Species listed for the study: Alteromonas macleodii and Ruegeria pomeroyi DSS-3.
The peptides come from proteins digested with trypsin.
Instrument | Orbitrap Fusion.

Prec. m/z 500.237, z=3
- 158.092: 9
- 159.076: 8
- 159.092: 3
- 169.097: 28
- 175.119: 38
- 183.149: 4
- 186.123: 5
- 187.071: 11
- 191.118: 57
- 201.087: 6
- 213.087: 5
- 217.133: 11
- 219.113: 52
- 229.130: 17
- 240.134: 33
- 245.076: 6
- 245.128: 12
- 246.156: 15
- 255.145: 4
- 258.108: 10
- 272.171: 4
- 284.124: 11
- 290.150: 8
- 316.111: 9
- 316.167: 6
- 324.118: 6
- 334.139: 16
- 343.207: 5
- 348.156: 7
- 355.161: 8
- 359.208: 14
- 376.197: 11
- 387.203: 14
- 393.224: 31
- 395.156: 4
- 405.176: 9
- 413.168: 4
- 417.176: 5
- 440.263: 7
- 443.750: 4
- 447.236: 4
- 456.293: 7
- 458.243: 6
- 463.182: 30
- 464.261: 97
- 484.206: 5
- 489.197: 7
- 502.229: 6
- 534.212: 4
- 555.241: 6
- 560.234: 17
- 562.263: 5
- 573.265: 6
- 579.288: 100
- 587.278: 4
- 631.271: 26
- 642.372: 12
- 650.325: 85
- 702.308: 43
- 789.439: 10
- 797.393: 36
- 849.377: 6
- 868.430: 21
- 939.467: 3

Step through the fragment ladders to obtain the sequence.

Precursor neutral mass is 1497.689 Da (m/z 500.237, charge state 3+).

y-ion series, C-terminus onward, starting at 19.018 (water plus a proton):
y1 175.119: +156.101 = R
y2 246.156: +71.037 = A
y3 393.224: +147.068 = F
y4 464.261: +71.037 = A
y5 579.288: +115.027 = D
y6 650.325: +71.037 = A
y7 797.393: +147.068 = F
y8 868.430: +71.037 = A
y9 939.467: +71.037 = A
Difference between MH+ and the last y ion: 559.23 = residues not identified by this step

b ladder, read from the N-terminal end, beginning with a proton (1.007):
b2 219.113: +218.106 = a gap that could be A + F
b3 348.156: +129.043 = E
b4 463.182: +115.026 = D
b5 560.234: +97.052 = P
b6 631.271: +71.037 = A
b7 702.308: +71.037 = A
b8 849.377: +147.069 = F

Sequence with mass gaps: {218.106}EDPAAFADAFAR.

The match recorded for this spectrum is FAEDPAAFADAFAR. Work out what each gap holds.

- FA: calculated 218.106, observed 218.106
The peptide's calculated mass is 1497.689 Da.

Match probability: 99%
Fragment annotation: 158.092 (y1-NH3), 159.076 (int AD-CO), 169.097 (int PA), 175.119 (y1), 187.071 (int AD), 191.118 (a2), 201.087 (int AE), 213.087 (int DP), 219.113 (b2), 229.130 (y2-NH3), 240.134 (int PAA), 245.076 (int ED), 246.156 (y2), 258.108 (int ADA), 284.124 (int DPA), 290.150 (y5 2+), 316.111 (int AED), 334.139 (int FAD), 348.156 (b3), 355.161 (int DPAA), 376.197 (y3-NH3), 387.203 (int PAAF), 393.224 (y3), 405.176 (int AFAD), 413.168 (int AEDP), 447.236 (y4-NH3), 458.243 (int PAAFA), 463.182 (b4), 464.261 (y4), 560.234 (b5), 562.263 (y5-NH3), 573.265 (int PAAFAD), 579.288 (y5), 631.271 (b6), 650.325 (y6), 702.308 (b7), 797.393 (y7), 849.377 (b8), 868.430 (y8), 939.467 (y9)